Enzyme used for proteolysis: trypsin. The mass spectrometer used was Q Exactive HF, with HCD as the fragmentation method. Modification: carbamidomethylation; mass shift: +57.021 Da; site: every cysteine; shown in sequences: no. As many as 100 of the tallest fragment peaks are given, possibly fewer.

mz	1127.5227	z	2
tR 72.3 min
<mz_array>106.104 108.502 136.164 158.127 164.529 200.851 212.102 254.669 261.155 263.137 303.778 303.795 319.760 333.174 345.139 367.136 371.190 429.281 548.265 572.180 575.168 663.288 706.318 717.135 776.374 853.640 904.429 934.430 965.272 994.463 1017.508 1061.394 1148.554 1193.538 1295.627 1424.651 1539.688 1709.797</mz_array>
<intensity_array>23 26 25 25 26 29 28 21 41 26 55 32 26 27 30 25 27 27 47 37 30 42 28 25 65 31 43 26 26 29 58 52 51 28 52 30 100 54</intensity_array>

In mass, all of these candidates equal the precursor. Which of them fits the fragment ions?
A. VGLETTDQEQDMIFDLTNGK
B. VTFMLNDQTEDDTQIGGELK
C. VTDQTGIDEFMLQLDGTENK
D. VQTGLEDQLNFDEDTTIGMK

Option: C; peptide: VTDQTGIDEFMLQLDGTENK. Tally of matched b and y ions: 0 for A, 0 for B, 11 for C and 0 for D.

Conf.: firm
What each peak is: 261.155 y2, 548.265 y5, 663.288 y6, 776.374 y7, 904.429 y8, 1017.508 y9, 1148.554 y10, 1295.627 y11, 1424.651 y12, 1539.688 y13, 1709.797 y15, 345.139 int TDQ